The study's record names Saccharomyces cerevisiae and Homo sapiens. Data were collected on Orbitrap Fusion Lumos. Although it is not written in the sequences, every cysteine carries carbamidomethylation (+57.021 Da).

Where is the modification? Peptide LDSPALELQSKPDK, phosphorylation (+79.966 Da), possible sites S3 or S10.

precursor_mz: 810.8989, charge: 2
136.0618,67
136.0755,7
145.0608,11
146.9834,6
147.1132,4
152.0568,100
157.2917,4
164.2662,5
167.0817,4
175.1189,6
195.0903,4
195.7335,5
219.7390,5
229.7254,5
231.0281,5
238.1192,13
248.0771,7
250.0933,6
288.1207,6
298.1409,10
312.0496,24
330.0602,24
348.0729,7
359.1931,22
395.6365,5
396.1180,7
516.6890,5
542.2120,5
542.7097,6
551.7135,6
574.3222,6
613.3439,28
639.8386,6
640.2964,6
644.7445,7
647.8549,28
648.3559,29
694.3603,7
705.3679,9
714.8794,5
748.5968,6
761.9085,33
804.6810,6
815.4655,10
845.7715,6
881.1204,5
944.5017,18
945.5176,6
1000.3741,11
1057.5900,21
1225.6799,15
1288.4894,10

The fragment evidence, y11++ at 613.3439, y8+ at 944.5017 and y9+ at 1057.5900, agrees with S3 but not with S10. S3 is the site: LDS[+79.9663]PALELQSKPDK.

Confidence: 99%
Annotation:
m/z 147.11: y1+
m/z 298.14: b3-H3PO4+
m/z 359.19: y3+
m/z 396.12: b3+
m/z 574.32: y5+
m/z 613.34: y11++
m/z 647.85: y12-H3PO4++
m/z 648.36: y12-H3PO4++ iso1
m/z 705.37: y13-H3PO4++
m/z 761.91: prec-H3PO4++
m/z 815.47: y7+
m/z 944.50: y8+
m/z 945.52: y8+ iso1
m/z 1057.59: y9+
m/z 1225.68: y11+